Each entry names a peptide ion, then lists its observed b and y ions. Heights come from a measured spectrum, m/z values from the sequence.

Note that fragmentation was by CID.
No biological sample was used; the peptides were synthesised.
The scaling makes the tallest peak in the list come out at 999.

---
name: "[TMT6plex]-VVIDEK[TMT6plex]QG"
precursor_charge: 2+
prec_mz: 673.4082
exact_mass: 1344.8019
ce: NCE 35
mz: [329.239,428.307,541.391,561.356,571.863,635.892,656.418,690.398,785.461,805.425,918.509,1017.578]
height: [450,440,220,350,420,330,999,969,220,390,480,739]
ann: ["b1","b2","b3","y3","b6 2+","b7 2+","b4","y4","b5","y5","y6","y7"]

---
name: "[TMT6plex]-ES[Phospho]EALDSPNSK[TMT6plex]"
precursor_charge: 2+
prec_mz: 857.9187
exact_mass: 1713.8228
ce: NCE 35
mz: [359.213,376.276,463.308,526.211,577.351,655.254,674.403,678.816,726.291,761.435,839.375,876.462,954.402,989.547,1041.434,1060.584,1138.487,1189.626,1252.530,1339.562,1356.625]
height: [100,90,30,30,20,30,170,10,120,999,410,130,509,120,40,140,10,100,20,40,20]
ann: ["b1","y1","y2","b2","y3","b3","y4","y10 2+","b4","y5","b5","y6","b6","y7","b7","y8","b8","y9","b9","b10","y10"]

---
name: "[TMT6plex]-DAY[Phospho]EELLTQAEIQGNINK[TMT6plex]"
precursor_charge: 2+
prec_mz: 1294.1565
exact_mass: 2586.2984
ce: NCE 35
mz: [376.276,416.234,490.319,603.403,659.264,717.446,774.467,788.307,902.526,917.349,965.028,1015.610,1030.433,1122.062,1143.517,1144.652,1215.689,1244.565,1343.748,1372.624,1443.661,1444.796,1557.880,1572.703,1670.964,1685.787,1800.006,1813.846,1870.867,1929.049,1984.910]
height: [50,10,70,40,40,50,170,70,160,170,20,220,230,30,350,270,270,999,130,80,120,340,130,120,80,110,30,90,20,20,30]
ann: ["y1","b2","y2","y3","b3","y4","y5","b4","y6","b5","y15 2+","y7","b6","y17 2+","b7","y8","y9","b8","y10","b9","b10","y11","y12","b11","y13","b12","y14","b13","b14","y15","b15"]

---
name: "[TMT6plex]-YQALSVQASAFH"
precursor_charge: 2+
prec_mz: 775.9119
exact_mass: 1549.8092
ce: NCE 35
mz: [303.145,330.659,374.182,393.234,461.214,515.769,521.292,532.251,592.329,660.310,705.413,759.378,792.445,846.410,891.514,959.495,1019.572,1030.532,1090.609,1158.590,1177.641,1248.679,1395.747]
height: [305,111,55,42,55,83,139,139,583,69,680,222,83,430,278,333,236,42,208,42,166,278,999]
ann: ["y2","y6 2+","y3","b1","y4","y10 2+","b2","y5","b3","y6","b4","y7","b5","y8","b6","y9","b7","y10","b8","y11","b9","b10","b11"]

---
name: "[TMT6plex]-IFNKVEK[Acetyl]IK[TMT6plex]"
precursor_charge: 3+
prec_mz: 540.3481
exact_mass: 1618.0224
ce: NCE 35
mz: [245.184,330.236,343.254,366.734,376.276,394.758,416.268,444.292,480.789,489.360,490.323,508.339,565.842,604.366,622.384,638.895,659.465,732.461,788.508,831.529,887.576,960.572]
height: [20,170,20,240,999,130,360,60,460,869,310,70,789,10,669,50,599,180,420,150,70,40]
ann: ["y2 2+","y3 2+","b1","b4 2+","y1","y4 2+","b5 2+","y5 2+","b6 2+","y2","b2","y6 2+","b7 2+","b3","b8 2+","y8 2+","y3","b4","y4","b5","y5","b6"]

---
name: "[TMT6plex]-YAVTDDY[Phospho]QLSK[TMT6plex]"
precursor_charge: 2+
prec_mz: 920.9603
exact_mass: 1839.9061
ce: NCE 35
mz: [376.276,393.234,463.308,464.271,563.339,576.392,664.387,704.450,779.414,894.441,947.480,1062.507,1137.470,1177.534,1265.529,1278.582,1377.650,1378.613,1448.687,1465.645]
height: [250,490,330,619,659,150,260,110,999,889,709,809,60,280,120,719,280,350,370,60]
ann: ["y1","b1","y2","b2","b3","y3","b4","y4","b5","b6","y5","y6","b7","y7","b8","y8","y9","b9","y10","b10"]

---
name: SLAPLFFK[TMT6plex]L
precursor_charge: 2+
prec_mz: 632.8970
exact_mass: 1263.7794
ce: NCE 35
mz: [201.123,272.160,482.297,489.360,497.320,532.839,567.350,589.381,636.428,776.434,783.497,896.581,993.633,1064.671]
height: [20,30,60,160,999,290,669,60,20,60,170,10,130,20]
ann: ["b2","b3","b5","y2","y6 2+","y7 2+","b8 2+","y8 2+","y3","b7","y4","y5","y6","y7"]

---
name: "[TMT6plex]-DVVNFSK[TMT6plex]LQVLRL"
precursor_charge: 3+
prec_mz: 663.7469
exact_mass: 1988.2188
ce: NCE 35
mz: [345.197,444.266,543.334,549.882,593.398,624.871,628.414,657.377,681.413,723.953,741.498,745.443,773.488,794.977,804.445,823.022,851.519]
height: [307,230,307,230,154,692,230,307,307,154,154,999,230,768,154,768,307]
ann: ["b1","b2","b3","y7 2+","y8 2+","b7 2+","y5","b4","b8 2+","y10 2+","y6","b9 2+","y11 2+","b10 2+","b5","y12 2+","b11 2+"]

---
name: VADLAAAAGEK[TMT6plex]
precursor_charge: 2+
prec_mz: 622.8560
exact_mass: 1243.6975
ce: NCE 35
mz: [286.140,352.711,376.276,399.224,423.748,470.261,480.290,505.318,537.803,541.298,562.340,573.322,612.335,633.377,683.372,704.414,740.394,775.451,846.488,869.436]
height: [20,10,480,40,10,100,30,230,80,230,999,70,290,450,689,639,190,230,150,220]
ann: ["b3","y5 2+","y1","b4","y7 2+","b5","y8 2+","y2","y9 2+","b6","y3","y10 2+","b7","y4","b8","y5","b9","y6","y7","b10"]

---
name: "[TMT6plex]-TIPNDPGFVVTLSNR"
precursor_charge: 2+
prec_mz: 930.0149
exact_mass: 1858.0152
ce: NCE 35
mz: [331.218,376.194,444.302,489.278,590.326,655.398,659.841,689.394,708.367,764.910,770.425,788.462,867.477,992.552,1071.567,1089.605,1170.636,1204.632,1269.704,1370.752,1415.728,1483.836,1528.812,1684.911]
height: [90,40,230,10,30,10,20,20,10,30,999,20,10,10,40,889,20,10,20,10,220,20,20,20]
ann: ["b1","y3","b2","y4","y5","b4","y12 2+","y6","y13 2+","y14 2+","b5","y7","b6","y9","b8","y10","b9","y11","b10","b11","y13","b12","y14","b14"]

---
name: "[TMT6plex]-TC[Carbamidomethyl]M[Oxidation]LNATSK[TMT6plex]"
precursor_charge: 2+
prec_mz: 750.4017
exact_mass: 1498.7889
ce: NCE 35
mz: [331.218,376.276,463.308,491.249,564.355,635.393,638.284,862.520,865.411,936.448,1037.496,1169.586]
height: [428,428,714,285,999,571,285,571,285,285,285,428]
ann: ["b1","y1","y2","b2","y3","y4","b3","y6","b5","b6","b7","y8"]